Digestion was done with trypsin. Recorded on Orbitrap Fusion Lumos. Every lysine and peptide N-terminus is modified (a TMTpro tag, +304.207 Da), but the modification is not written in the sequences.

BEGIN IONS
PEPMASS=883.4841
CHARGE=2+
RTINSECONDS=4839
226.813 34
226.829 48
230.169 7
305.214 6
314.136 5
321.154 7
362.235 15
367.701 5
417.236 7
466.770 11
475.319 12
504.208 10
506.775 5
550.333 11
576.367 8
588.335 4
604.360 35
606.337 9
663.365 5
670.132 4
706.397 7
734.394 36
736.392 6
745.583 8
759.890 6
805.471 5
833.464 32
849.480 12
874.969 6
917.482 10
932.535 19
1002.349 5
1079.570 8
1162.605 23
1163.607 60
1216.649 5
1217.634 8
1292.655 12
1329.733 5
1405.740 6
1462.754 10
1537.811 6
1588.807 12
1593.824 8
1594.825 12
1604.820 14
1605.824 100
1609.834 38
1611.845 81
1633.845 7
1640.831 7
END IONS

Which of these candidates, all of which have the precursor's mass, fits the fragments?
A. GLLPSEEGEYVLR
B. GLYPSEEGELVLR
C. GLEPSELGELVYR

GLEPSELGELVYR, listed as C.

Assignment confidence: very strong, 99%
Assignments: 305.214 (tag ion); 321.154 (y(2)-NH3); 362.235 (b(1)); 475.319 (b(2)); 550.333 (y(4)); 576.367 (a(3)); 604.360 (b(3)); 736.392 (y(6)); 849.480 (y(7)); 874.969 (parent-NH3²⁺); 917.482 (b(6)); 1162.605 (y(10)); 1329.733 (b(10))